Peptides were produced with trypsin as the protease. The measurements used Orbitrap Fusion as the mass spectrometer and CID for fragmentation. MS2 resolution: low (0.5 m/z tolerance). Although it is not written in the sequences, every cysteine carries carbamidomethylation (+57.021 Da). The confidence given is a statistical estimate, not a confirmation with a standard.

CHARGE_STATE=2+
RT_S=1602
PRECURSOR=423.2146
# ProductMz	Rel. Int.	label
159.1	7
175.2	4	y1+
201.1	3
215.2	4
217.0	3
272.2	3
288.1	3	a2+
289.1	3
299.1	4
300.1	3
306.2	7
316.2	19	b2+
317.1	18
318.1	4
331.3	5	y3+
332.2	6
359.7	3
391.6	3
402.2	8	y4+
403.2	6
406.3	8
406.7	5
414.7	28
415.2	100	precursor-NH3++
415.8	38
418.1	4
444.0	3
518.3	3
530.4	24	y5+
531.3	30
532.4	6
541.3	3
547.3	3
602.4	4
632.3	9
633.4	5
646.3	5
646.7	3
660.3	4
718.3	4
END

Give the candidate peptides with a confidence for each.
WEQAGVR
Reliability: 0.90

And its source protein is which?
UTP-monosaccharide-1-phosphate uridylyltransferase (AB1Y20_004769, A0AB34IZ26), residues 245 to 251 (shared; other genes: 1).

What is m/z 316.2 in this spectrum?
It is b2+ at m/z 316.2: the first 2 residues (WE), charge 1+.

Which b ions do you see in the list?
b2.